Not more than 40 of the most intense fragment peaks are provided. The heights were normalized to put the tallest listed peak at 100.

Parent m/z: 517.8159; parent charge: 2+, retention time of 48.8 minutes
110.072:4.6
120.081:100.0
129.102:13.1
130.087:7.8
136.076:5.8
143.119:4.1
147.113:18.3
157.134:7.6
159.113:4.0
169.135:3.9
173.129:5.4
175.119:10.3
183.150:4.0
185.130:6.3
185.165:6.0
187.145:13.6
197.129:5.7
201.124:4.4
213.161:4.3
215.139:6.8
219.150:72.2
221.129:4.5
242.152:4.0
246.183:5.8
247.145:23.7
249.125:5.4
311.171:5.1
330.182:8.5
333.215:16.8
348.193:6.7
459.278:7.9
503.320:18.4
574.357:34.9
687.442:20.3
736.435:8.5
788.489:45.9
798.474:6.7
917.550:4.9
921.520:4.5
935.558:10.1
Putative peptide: VFTLAGLSVK
Confidence: very high, 99%
Could also be: -
Modifications: none
Formula: C49H83N11O13
Calculated mass: 1033.6172 Da
Precursor mass error: +0.1 ppm
Share of listed intensity explained: 87%
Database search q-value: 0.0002
Neutral mass: 1033.617 Da
Order not shown by the fragments: G6-L7
What each peak is:
- 147.11: y1
- 246.18: y2
- 333.22: y3
- 503.32: y5
- 574.36: y6
- 687.44: y7
- 788.49: y8
- 935.56: y9
- 247.15: b2
- 348.19: b3
- 129.10: y1-H2O
- 130.09: y1-NH3
- 917.55: y9-H2O
- 459.28: y9-H2O²⁺
- 330.18: b3-H2O
- 219.15: a2
- 157.13: internal LA-CO
- 173.13: internal LS-CO
- 185.13: internal LA
- 187.15: internal TL-CO
- 197.13: internal TL-H2O
- 201.12: internal LS
- 215.14: internal TL
- 221.13: internal FT-CO
- 242.15: internal LAG
- 249.13: internal FT
- 120.08: Imm-F

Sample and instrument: Proteins were digested with trypsin. Frag. method: HCD.